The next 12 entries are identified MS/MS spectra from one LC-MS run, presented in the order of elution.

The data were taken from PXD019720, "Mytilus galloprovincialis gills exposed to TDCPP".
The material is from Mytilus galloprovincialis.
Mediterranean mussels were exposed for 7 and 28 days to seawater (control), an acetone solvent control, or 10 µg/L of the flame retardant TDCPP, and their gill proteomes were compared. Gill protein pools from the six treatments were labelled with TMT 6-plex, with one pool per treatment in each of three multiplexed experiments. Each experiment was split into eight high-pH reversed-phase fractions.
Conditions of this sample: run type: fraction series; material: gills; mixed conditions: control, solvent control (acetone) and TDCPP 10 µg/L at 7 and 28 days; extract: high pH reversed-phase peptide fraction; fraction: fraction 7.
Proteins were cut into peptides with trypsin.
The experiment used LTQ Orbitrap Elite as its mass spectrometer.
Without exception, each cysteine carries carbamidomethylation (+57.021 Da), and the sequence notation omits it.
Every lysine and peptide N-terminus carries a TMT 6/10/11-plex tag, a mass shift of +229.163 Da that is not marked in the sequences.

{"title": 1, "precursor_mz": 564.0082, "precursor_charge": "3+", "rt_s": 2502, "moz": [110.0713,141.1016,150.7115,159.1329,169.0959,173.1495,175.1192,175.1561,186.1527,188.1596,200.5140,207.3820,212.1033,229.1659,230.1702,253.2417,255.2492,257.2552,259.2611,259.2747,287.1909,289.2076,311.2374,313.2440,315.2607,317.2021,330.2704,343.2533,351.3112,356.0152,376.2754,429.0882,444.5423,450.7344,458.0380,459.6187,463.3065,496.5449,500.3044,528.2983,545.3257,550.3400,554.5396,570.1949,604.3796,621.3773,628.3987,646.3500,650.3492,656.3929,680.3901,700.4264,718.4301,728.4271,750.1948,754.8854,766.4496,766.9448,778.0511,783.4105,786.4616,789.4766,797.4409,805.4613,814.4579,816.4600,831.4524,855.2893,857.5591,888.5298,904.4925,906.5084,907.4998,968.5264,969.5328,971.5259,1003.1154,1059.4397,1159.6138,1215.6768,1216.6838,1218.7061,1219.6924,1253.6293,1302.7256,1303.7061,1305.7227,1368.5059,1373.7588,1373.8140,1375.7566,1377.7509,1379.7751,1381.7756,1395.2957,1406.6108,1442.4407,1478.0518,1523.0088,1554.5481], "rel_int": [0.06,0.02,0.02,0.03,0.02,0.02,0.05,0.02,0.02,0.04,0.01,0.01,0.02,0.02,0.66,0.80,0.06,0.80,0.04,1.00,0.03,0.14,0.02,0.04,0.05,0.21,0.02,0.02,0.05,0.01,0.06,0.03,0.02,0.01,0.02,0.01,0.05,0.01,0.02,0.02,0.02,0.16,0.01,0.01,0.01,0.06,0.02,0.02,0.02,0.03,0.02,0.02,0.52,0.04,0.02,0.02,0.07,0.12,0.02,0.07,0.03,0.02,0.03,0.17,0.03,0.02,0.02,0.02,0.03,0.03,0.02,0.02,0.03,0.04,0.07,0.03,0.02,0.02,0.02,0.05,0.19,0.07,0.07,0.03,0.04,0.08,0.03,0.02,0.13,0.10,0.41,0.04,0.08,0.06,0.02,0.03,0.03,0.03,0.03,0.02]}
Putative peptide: SPNKSPASSK
ID confidence: confident
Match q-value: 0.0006; Protein: Non-homologous end-joining factor 1 (MGAL_10B068225, A0A8B6CY54)
Labelled peaks: 230.1702: intact tag, 289.2076: a1, 317.2021: b1, 376.2754: y1, 463.3065: y2, 500.3044: a3, 528.2983: b3, 550.3400: y3, 621.3773: y4, 718.4301: y5, 805.4613: y6, 1373.8140: y9

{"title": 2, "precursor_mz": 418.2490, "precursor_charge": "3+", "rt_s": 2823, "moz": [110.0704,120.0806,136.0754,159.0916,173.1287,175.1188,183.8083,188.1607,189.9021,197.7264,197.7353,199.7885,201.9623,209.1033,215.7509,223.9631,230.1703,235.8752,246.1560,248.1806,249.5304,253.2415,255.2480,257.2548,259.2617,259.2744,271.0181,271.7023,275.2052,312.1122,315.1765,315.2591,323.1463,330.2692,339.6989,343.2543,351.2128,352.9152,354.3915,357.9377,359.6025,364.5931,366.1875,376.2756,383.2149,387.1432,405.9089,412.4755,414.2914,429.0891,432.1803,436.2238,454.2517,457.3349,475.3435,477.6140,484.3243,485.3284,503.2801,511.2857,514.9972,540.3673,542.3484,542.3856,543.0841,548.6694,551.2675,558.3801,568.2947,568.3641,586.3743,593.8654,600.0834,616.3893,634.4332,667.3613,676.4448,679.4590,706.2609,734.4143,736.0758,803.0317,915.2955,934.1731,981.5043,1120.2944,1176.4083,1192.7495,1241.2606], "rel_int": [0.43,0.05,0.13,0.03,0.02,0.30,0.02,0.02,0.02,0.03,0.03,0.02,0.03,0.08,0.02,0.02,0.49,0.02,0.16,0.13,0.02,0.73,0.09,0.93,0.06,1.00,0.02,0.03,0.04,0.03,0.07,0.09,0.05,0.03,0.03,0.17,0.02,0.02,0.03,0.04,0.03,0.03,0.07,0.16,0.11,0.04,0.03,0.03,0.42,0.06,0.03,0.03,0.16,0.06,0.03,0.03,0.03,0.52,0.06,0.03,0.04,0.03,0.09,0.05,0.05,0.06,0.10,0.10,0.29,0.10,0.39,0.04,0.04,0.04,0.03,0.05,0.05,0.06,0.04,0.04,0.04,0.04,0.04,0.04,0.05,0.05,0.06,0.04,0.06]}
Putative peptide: LAATVNAHAR
ID confidence: confident
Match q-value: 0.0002; Protein: WD repeat-containing protein 54 beta-propeller domain-containing protein (MGAL_10B044631, A0A8B6HAV0)
Labelled peaks: 110.0704: imm(H), 175.1188: y1, 230.1703: intact tag, 246.1560: y2, 315.2591: a1, 323.1463: internal-NAH, 343.2543: b1, 366.1875: y3-NH3, 383.2149: y3, 414.2914: b2, 454.2517: y4, 457.3349: a3, 485.3284: b3, 551.2675: y5-NH3, 558.3801: a4, 568.2947: y5, 568.3641: b4-H2O, 586.3743: b4, 667.3613: y6

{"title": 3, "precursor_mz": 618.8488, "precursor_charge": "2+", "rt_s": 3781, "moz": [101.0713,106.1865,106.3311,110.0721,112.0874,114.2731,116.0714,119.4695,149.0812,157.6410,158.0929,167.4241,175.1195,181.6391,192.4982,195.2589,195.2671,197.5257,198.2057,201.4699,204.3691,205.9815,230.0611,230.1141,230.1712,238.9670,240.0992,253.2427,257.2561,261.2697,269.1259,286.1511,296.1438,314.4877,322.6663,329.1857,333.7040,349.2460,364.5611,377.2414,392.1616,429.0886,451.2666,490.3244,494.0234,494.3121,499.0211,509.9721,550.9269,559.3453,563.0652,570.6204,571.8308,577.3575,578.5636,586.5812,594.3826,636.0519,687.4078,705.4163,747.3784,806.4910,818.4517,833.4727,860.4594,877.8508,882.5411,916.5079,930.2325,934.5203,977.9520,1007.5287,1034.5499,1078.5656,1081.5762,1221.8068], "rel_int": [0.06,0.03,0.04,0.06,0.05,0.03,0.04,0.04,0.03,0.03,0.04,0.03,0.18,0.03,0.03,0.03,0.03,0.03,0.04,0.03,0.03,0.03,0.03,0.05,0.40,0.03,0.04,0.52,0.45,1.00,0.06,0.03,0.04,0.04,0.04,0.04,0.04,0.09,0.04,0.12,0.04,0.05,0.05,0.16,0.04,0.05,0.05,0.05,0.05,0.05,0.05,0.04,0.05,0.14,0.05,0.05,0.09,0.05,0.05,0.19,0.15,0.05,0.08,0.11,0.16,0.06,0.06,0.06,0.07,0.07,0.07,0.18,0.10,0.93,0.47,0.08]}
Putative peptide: FISQQTQR
ID confidence: confident
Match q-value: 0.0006; Protein: 5'-nucleotidase domain-containing protein 1 (MGAL_10B008132, A0A8B6G0B0)
Labelled peaks: 101.0713: imm(Q), 112.0874: imm(R-NH3), 158.0929: y1-NH3, 175.1195: y1, 230.1712: intact tag, 286.1511: y2-NH3, 349.2460: a1, 377.2414: b1, 490.3244: b2, 559.3453: b3-H2O, 577.3575: b3, 687.4078: b4-H2O, 705.4163: b4, 747.3784: y6, 833.4727: b5, 860.4594: y7, 916.5079: b6-H2O, 934.5203: b6

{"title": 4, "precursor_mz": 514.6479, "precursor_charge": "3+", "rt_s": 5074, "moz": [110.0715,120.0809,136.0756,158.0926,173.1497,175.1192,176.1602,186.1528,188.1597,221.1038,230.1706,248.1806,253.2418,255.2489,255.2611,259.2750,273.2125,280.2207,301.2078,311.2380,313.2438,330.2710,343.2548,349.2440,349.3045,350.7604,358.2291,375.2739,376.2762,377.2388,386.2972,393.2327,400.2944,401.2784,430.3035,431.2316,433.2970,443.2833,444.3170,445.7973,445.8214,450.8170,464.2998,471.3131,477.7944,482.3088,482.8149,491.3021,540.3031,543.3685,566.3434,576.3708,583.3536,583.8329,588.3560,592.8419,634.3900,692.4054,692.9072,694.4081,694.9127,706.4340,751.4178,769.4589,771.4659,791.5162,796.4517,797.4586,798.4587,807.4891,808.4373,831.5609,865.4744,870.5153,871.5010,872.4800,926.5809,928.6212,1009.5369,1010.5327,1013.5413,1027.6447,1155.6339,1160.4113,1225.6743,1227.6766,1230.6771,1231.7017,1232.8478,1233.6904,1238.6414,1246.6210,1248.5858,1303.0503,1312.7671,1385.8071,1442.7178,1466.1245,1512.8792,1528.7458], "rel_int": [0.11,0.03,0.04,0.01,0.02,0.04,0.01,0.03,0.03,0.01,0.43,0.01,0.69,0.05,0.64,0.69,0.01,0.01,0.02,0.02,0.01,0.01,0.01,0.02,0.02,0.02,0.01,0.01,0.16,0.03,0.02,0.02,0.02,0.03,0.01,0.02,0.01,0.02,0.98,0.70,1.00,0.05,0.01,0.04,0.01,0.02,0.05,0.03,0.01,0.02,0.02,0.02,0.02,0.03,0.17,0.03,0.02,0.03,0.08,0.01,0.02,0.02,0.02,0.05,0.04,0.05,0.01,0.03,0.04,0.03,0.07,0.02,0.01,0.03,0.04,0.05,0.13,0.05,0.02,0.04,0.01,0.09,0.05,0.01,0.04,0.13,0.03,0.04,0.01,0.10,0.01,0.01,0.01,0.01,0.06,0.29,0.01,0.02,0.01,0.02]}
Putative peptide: FKGYPDK
ID confidence: probable
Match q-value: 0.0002; Protein: Uncharacterized protein (MGAL_10B080878, A0A8B6C591)
Labelled peaks: 120.0809: imm(F), 136.0756: imm(Y), 230.1706: intact tag, 349.2440: a1, 376.2762: y1, 377.2388: b1, 477.7944: b4^2+, 491.3021: y2, 583.3536: y6^2+, 583.8329: b6^2+, 588.3560: y3, 751.4178: y4, 771.4659: parent^2+, 791.5162: b3, 808.4373: y5

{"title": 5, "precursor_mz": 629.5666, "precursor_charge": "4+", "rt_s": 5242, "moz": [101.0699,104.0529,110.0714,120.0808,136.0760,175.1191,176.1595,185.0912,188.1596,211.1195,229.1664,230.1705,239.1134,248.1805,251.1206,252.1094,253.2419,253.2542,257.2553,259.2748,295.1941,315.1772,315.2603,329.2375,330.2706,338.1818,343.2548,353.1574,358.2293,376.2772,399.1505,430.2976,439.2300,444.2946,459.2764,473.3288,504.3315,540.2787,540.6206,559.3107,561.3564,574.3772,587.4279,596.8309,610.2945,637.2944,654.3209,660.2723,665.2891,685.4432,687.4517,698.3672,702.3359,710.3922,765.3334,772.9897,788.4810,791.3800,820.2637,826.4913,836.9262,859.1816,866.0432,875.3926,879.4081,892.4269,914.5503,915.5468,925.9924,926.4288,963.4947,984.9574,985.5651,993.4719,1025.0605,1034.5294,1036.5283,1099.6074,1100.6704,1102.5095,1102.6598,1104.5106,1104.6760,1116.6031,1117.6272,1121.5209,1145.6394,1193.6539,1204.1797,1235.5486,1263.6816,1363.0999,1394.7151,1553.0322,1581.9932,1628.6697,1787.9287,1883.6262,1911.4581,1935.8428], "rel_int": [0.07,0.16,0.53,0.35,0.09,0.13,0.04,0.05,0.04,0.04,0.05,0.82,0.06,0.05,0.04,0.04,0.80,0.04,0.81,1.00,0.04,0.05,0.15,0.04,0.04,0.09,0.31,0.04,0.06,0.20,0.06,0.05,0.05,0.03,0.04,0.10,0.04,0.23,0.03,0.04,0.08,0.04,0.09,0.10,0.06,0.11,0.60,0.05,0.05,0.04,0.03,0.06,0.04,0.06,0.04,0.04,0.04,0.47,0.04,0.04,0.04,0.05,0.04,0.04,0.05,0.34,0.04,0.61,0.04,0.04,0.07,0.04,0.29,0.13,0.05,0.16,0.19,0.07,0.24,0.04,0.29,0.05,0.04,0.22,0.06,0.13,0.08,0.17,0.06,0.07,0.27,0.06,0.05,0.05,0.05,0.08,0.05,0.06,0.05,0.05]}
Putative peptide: KPEGDMFMQTTHNTTYR
ID confidence: confident
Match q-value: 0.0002; Protein: Uncharacterized protein (MGAL_10B021404, A0A8B6H4Z9)
Labelled peaks: 101.0699: imm(Q), 104.0529: imm(M), 110.0714: imm(H), 120.0808: imm(F), 136.0760: imm(Y), 175.1191: y1, 230.1705: intact tag, 338.1818: y2, 353.1574: internal-THN, 399.1505: internal-PEGD, 439.2300: y3, 540.2787: y4, 587.4279: b1, 637.2944: y5-NH3, 654.3209: y5, 791.3800: y6, 875.3926: y7-NH3, 892.4269: y7, 985.5651: b5, 993.4719: y8, 1104.5106: y9-NH3, 1116.6031: b6, 1235.5486: y10-NH3, 1263.6816: b7, 1394.7151: b8, 1628.6697: y13-NH3

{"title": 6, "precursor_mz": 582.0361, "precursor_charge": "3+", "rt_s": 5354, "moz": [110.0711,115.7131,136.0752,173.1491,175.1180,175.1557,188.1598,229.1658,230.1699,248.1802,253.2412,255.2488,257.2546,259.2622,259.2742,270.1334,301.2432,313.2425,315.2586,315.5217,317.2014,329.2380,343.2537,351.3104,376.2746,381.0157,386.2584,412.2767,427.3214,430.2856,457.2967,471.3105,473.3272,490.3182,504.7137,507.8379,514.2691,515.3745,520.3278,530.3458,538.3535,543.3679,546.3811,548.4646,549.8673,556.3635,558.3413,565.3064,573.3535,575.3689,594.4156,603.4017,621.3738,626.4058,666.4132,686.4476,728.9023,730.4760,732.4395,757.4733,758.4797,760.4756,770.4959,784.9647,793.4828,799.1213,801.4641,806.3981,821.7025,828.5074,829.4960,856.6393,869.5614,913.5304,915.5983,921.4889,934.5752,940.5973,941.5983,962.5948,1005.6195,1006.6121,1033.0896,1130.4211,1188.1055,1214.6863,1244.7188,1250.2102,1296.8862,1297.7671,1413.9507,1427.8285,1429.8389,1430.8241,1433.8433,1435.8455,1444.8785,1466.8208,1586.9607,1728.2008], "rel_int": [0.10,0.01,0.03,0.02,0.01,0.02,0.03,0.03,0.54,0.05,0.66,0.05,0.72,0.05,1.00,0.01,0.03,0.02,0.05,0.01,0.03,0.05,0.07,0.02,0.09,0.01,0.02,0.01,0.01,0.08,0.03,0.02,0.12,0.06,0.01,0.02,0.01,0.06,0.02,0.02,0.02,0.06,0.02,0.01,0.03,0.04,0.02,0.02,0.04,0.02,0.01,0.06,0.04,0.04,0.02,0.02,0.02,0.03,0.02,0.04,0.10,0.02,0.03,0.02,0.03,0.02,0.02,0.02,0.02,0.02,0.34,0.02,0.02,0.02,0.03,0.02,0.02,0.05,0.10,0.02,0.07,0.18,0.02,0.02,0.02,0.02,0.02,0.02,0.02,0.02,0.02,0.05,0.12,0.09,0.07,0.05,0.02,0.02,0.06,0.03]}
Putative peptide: LNTKPELNK
ID confidence: probable
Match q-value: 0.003; Protein: Vacuolar protein sorting-associated protein 13A/C (MGAL_10B070249, A0A8B6GML2)
Labelled peaks: 230.1699: intact tag, 315.2586: a1, 343.2537: b1, 376.2746: y1, 457.2967: b2, 490.3182: y2, 530.3458: a3, 558.3413: b3, 603.4017: y3, 732.4395: y4, 829.4960: y5, 915.5983: b4

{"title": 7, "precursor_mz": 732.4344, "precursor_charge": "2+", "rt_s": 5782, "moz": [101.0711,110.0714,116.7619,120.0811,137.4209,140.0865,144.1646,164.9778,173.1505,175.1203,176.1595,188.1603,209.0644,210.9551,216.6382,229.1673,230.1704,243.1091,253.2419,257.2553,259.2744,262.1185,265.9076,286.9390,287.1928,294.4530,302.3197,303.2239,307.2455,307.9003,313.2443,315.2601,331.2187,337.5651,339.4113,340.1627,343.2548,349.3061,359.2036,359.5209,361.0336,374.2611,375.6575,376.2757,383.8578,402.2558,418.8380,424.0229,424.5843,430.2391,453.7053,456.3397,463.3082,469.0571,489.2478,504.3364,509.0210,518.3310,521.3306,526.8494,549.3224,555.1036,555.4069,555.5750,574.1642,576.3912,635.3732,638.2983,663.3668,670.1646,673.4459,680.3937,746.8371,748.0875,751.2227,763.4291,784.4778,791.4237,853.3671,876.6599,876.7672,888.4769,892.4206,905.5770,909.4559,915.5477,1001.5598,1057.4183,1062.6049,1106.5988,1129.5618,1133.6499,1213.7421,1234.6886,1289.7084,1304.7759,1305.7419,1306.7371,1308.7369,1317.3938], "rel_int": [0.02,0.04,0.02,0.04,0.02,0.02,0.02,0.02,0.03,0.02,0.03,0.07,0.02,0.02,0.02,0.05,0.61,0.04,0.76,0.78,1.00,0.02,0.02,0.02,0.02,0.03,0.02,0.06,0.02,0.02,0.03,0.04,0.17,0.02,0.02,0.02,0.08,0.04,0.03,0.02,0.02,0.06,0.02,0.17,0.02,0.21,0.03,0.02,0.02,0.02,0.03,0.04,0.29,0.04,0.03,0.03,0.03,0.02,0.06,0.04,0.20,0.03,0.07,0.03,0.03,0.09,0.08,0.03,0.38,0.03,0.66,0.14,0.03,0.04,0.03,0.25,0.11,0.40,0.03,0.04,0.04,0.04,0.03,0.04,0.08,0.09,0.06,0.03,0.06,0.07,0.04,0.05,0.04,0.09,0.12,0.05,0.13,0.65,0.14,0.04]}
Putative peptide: TAFNQPISK
ID confidence: confident
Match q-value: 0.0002
Labelled peaks: 101.0711: imm(Q), 120.0811: imm(F), 230.1704: intact tag, 303.2239: a1, 331.2187: b1, 340.1627: internal-NQP, 374.2611: a2, 376.2757: y1, 402.2558: b2, 463.3082: y2, 521.3306: a3, 549.3224: b3, 576.3912: y3, 635.3732: a4, 663.3668: b4, 673.4459: y4, 763.4291: a5, 784.4778: y5-NH3, 791.4237: b5, 888.4769: b6, 915.5477: y6, 1001.5598: b7, 1062.6049: y7, 1133.6499: y8

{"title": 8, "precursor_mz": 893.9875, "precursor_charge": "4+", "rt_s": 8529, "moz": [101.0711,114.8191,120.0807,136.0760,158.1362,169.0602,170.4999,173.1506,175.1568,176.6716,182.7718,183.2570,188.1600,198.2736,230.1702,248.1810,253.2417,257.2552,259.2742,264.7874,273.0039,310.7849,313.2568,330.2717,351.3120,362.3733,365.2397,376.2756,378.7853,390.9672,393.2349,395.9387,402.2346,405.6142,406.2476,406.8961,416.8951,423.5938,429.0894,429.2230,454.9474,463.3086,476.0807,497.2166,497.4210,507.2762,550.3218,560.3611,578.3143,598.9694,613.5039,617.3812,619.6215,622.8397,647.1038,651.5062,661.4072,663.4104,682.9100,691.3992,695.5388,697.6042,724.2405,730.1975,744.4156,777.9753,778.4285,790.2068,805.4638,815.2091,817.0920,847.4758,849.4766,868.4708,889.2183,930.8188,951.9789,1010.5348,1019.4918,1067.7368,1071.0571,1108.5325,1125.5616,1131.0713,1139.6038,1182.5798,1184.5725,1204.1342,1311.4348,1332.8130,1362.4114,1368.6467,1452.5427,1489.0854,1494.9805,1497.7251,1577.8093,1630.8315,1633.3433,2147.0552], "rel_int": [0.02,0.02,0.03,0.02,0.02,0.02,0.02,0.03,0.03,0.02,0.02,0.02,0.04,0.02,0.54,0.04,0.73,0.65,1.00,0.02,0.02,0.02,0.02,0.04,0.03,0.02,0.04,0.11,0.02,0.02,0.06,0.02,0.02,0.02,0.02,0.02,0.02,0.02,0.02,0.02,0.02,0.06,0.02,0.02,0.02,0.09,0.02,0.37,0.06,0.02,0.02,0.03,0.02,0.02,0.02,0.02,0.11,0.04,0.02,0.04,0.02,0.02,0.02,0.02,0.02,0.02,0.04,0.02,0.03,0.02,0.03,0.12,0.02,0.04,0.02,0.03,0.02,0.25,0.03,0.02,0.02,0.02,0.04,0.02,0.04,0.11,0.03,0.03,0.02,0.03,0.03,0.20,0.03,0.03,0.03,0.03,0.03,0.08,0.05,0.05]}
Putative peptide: YNALSDKLEQNLKGEGDYGETPSK
ID confidence: confident
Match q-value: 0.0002; Protein: Rootletin (MGAL_10B030738, A0A8B6DTX0)
Labelled peaks: 101.0711: imm(Q), 136.0760: imm(Y), 230.1702: intact tag, 365.2397: a1, 376.2756: y1, 393.2349: b1, 463.3086: y2, 507.2762: b2, 550.3218: a3, 560.3611: y3, 578.3143: b3, 661.4072: y4, 691.3992: b4, 778.4285: b5, 847.4758: y6, 1010.5348: y7, 1108.5325: y8-NH3, 1125.5616: y8, 1182.5798: y9, 1368.6467: y11

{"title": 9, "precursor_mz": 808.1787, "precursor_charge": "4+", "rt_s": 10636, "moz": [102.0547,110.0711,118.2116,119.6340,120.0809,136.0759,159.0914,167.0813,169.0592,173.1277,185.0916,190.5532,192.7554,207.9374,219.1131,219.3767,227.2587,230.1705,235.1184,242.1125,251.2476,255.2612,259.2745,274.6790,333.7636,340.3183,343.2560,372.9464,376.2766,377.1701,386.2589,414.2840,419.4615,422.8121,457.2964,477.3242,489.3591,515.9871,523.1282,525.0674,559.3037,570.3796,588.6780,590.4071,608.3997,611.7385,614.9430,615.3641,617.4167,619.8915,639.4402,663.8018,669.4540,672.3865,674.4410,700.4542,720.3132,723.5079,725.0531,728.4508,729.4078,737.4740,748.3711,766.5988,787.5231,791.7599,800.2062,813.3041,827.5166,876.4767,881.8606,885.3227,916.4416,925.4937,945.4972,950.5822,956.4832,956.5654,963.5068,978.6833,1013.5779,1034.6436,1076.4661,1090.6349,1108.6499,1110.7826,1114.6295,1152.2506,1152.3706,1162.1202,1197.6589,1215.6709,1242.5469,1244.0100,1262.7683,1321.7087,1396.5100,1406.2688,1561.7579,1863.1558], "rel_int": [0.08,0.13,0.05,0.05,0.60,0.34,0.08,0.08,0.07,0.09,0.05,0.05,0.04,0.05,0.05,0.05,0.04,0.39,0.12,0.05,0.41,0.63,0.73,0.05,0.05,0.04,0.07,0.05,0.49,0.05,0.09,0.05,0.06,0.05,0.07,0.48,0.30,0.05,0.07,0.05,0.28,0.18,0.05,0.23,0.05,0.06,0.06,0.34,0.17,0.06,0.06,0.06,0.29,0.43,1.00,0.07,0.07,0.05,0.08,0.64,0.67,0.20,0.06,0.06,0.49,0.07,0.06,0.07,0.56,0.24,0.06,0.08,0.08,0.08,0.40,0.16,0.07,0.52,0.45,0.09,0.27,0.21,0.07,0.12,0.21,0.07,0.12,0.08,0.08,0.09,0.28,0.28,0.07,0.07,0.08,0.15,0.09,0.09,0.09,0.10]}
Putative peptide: GNTGLGFSIAGGADNPHIGDDPSIFITK
ID confidence: probable
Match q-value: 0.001; Protein: Disks large protein 1 (MGAL_10B041582, A0A8B6ENN7)
Labelled peaks: 110.0711: imm(H), 120.0809: imm(F), 230.1705: intact tag, 376.2766: y1, 477.3242: y2, 559.3037: b4, 590.4071: y3, 672.3865: b5, 729.4078: b6, 737.4740: y4, 876.4767: b7, 945.4972: b8-H2O, 963.5068: b8, 1034.6436: y7, 1321.7087: y10

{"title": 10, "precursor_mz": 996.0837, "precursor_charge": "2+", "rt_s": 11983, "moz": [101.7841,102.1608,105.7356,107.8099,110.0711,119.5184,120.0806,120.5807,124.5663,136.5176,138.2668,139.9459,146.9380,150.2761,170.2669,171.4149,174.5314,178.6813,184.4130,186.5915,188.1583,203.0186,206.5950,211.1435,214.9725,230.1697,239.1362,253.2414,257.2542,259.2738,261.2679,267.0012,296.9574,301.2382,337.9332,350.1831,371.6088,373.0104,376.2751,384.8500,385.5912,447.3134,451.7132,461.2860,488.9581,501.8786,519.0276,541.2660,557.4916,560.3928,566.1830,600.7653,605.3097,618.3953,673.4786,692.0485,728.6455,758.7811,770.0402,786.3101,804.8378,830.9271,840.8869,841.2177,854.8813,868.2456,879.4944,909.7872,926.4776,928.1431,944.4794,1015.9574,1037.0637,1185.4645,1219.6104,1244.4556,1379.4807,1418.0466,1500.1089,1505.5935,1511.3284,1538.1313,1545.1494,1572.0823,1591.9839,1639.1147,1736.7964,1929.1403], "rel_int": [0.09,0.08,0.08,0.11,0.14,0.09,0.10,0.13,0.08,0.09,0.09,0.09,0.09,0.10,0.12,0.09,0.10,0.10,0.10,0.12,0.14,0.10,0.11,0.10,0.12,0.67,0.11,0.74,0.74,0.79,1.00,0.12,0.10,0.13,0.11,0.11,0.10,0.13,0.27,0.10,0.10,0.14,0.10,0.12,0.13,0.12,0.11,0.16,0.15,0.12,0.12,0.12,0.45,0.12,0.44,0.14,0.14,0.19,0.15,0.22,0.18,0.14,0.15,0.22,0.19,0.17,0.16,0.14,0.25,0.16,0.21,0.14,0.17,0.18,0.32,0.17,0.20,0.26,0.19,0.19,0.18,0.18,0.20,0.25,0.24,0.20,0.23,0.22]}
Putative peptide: SSSNPLEQFVLLAK
ID confidence: probable
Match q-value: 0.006
Labelled peaks: 120.0806: imm(F), 230.1697: intact tag, 376.2751: y1, 447.3134: y2, 560.3928: y3, 605.3097: b4, 673.4786: y4, 926.4776: b7-H2O, 944.4794: b7, 1219.6104: b9

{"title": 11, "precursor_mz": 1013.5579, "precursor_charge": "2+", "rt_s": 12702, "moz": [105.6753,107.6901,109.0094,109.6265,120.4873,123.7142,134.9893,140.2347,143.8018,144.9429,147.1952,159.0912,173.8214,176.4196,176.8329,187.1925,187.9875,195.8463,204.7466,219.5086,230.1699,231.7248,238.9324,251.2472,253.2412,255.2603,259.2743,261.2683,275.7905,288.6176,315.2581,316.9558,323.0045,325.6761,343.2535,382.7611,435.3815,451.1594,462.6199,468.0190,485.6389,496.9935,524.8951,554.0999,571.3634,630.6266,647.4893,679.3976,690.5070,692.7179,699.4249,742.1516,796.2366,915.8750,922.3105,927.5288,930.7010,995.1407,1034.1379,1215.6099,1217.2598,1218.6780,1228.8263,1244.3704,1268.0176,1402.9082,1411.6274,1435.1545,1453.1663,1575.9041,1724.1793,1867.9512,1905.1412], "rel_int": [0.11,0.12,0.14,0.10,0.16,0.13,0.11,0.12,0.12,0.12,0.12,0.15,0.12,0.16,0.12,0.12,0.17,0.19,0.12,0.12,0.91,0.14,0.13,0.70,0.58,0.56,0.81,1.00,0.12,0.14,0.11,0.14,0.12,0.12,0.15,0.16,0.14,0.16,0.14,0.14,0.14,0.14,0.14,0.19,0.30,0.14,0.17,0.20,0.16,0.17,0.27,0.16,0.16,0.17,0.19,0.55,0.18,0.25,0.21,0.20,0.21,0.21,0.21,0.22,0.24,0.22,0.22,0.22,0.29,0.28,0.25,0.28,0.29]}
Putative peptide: LLDQLDWYATAMK
ID confidence: probable
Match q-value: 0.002; Protein: NADPH-dependent FMN reductase-like domain-containing protein (MGAL_10B064152, A0A8B6DJF1)
Labelled peaks: 159.0912: imm(W), 230.1699: intact tag, 315.2581: a1, 343.2535: b1, 571.3634: b3, 679.3976: y4, 699.4249: b4, 927.5288: b6

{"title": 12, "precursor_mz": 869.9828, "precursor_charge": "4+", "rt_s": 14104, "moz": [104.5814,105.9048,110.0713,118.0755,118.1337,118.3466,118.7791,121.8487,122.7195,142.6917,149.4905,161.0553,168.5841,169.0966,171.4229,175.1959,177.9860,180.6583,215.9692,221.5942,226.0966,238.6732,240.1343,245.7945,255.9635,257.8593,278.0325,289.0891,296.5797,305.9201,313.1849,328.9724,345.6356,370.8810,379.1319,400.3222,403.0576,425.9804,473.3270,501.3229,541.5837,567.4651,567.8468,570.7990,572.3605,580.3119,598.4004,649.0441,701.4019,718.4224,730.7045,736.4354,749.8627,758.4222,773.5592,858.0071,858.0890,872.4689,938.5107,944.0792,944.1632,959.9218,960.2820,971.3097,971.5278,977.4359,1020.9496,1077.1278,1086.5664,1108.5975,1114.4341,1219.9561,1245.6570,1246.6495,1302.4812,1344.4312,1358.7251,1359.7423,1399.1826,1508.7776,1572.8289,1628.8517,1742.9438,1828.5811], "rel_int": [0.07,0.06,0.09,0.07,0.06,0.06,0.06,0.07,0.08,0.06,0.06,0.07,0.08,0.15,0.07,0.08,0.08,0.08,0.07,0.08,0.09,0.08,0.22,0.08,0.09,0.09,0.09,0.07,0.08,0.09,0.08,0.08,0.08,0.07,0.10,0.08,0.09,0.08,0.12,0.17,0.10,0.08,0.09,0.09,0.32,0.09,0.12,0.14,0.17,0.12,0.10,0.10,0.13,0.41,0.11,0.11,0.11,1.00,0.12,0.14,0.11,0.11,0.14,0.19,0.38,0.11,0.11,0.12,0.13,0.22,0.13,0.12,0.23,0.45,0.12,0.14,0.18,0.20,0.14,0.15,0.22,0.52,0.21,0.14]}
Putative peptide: SALAEGNVNPAAVGGVVIGNVLHSAVDTIYIAR
ID confidence: probable
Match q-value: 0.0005
Labelled peaks: 110.0713: imm(H), 240.1343: internal-PAA, 313.1849: internal-VGGV, 473.3270: a3, 501.3229: b3, 572.3605: b4, 701.4019: b5, 718.4224: y6-H2O, 736.4354: y6, 758.4222: b6, 872.4689: b7, 971.5278: b8, 1108.5975: y10, 1245.6570: y11